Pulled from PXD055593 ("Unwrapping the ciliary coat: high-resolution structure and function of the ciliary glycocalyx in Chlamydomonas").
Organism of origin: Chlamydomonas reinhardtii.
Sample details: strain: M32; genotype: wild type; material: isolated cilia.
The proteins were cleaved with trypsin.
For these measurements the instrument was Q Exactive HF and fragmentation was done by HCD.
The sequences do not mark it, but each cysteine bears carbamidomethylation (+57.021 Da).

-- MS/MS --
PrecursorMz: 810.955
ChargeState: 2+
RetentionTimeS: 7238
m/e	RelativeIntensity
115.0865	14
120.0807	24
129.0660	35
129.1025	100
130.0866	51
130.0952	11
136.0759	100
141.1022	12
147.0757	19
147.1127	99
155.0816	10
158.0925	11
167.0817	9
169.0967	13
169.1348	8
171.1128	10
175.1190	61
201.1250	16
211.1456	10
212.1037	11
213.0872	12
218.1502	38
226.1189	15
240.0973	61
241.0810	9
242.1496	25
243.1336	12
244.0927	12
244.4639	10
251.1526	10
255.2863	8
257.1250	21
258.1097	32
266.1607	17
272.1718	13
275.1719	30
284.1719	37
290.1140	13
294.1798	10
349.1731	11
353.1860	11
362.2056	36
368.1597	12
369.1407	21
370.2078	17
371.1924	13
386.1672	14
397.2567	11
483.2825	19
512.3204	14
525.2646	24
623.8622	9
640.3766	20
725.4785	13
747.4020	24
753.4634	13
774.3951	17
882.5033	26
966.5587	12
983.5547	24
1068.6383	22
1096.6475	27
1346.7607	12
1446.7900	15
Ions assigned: 129.1025 y1-H2O, 130.0866 y1-NH3, 136.0759 imm(Y), 147.1127 y1, 201.1250 y2-NH3, 218.1502 y2, 275.1719 y3, 362.2056 y4, 370.2078 y7^2, 371.1924 int LEQ, 483.2825 b8-H2O^2, 512.3204 b4, 525.2646 y5, 640.3766 b5, 753.4634 b6, 882.5033 b7, 983.5547 b8, 1068.6383 a9, 1096.6475 b9, 1446.7900 y13-H2O
Candidate: RLLEQIETIYSGAK, 0.99
Modifications: none | Molecular formula: C72H121N19O23 | Theoretical neutral mass: 1619.8883 Da | Cleavages seen: 10 of 13 | From protein: Uncharacterized protein (CHLRE_12g509800v5, A8IKJ2) | Species: Chlamydomonas reinhardtii | Precursor neutral mass: 1619.895 Da